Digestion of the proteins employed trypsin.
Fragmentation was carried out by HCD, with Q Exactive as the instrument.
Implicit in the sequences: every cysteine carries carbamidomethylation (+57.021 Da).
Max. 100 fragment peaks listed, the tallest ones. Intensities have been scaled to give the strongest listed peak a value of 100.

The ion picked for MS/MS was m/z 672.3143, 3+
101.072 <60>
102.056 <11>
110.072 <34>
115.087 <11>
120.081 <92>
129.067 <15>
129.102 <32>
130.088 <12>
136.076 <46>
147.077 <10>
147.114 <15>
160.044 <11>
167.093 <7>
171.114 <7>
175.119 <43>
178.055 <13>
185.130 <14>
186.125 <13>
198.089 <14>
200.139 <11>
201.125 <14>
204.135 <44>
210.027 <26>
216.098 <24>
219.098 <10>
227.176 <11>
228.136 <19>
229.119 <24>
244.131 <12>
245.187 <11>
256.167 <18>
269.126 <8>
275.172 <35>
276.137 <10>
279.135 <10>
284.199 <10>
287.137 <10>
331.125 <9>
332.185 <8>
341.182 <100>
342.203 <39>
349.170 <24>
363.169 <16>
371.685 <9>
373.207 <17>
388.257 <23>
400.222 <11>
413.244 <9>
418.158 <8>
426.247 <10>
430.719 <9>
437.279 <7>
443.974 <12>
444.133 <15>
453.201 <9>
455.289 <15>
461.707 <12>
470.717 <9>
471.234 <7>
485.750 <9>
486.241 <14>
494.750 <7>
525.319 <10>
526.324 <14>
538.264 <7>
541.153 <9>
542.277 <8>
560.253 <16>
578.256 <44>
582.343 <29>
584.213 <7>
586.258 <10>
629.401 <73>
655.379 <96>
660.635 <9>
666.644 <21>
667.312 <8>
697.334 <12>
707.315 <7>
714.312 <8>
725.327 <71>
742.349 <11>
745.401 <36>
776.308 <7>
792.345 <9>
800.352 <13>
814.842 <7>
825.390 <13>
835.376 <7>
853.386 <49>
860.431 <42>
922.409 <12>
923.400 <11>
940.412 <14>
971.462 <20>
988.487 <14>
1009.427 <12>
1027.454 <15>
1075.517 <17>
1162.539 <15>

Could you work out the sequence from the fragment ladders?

For the precursor at m/z 672.3143 in charge state 3+, the neutral mass is 2013.921 Da.

y ions: C-terminus first, starting mass water plus a proton (19.018):
y1 147.114: +128.096 = K
y2 204.135: +57.021 = G
y3 275.172: +71.037 = A
y4 388.257: +113.085 = L/I
y5 525.319: +137.062 = H
y6 582.343: +57.024 = G
y7 745.401: +163.058 = Y
y8 860.431: +115.030 = D
y9 988.487: +128.056 = Q
y10 1075.517: +87.030 = S
Step from the last y ion to MH+: 939.41 = a stretch of undetermined residues

The b ions, taken from the N-terminus, build up from a proton (1.007):
b(n) 578.256: +577.249 = a stretch of undetermined residues
b(n) 725.327: +147.071 = F
b(n) 853.386: +128.059 = Q
b(n) 940.412: +87.026 = S
b(n) 1027.454: +87.042 = S

Putting the steps together: (577.249 Da)FQSSQDYGHLAGK. This is not a full sequence. Mass does not tell L from I, so L stands for either.

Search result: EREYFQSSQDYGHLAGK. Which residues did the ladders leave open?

577.249 = EREY (calculated 577.250)
The whole peptide comes to 2013.918 Da, against 2013.921 measured.

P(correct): 0.99
Fragment matches:
- 101.072: immonium Q
- 102.056: a1
- 110.072: immonium H
- 120.081: immonium F
- 129.067: internal-AG
- 129.102: y1-18
- 130.088: y1-17
- 136.076: immonium Y
- 147.114: y1
- 185.130: internal-LA
- 186.125: y2-18
- 198.089: internal-QS-18
- 204.135: y2
- 216.098: internal-QS
- 269.126: b2-17
- 275.172: y3
- 276.137: internal-FQ
- 331.125: internal-SQD
- 363.169: b5(2+)
- 373.207: y7(2+)
- 388.257: y4
- 418.158: internal-SSQD
- 430.719: y8(2+)
- 461.707: b7-18(2+)
- 470.717: b7(2+)
- 471.234: internal-YGHL
- 486.241: y9-17(2+)
- 494.750: y9(2+)
- 525.319: y5
- 538.264: y10(2+)
- 560.253: b4-18
- 578.256: b4
- 582.343: y6
- 666.644: p-17(3+)
- 697.334: a5
- 707.315: b5-18
- 725.327: b5
- 745.401: y7
- 825.390: a6
- 835.376: b6-18
- 853.386: b6
- 860.431: y8
- 922.409: b7-18
- 923.400: b7-17
- 940.412: b7
- 971.462: y9-17
- 988.487: y9
- 1027.454: b8
- 1075.517: y10